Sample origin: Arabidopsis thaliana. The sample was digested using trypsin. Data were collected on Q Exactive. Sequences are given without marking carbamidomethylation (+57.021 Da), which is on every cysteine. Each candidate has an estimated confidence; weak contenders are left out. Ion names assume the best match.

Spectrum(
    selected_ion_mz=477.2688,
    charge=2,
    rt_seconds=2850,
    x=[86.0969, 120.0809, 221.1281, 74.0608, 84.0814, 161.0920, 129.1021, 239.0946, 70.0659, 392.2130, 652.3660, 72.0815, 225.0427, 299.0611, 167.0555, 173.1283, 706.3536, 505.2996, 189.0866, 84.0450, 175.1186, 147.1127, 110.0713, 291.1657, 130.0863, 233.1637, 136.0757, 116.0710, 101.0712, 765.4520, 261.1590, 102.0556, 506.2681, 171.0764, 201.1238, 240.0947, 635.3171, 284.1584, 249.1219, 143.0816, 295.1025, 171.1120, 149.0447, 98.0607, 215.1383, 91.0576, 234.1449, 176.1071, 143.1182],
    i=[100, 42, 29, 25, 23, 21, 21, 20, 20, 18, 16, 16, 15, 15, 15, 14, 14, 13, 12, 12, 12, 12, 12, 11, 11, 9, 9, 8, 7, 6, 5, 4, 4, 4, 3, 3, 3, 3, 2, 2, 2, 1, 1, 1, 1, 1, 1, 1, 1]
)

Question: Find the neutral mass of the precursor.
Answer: From (m/z − 1.00728) × 2 we get 952.523 Da.

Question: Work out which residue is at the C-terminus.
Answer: K = lysine.

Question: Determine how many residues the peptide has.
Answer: 9 residues in total.

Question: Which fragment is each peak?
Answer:
86.0969  imm L/I
120.0809  imm F
74.0608  a1
84.0814  imm K-NH3
161.0920  a2
129.1021  y1-H2O
392.2130  y4
652.3660  y6
173.1283  internal SL-CO
505.2996  y5
189.0866  b2
147.1127  y1
291.1657  y3
130.0863  y1-NH3
233.1637  internal LF-CO
765.4520  y7
261.1590  internal LF
171.0764  b2-H2O
201.1238  internal SL
284.1584  b3-H2O
215.1383  internal LT
234.1449  y2

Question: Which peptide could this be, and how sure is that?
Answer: TSLFLTGSK
Probability: 0.99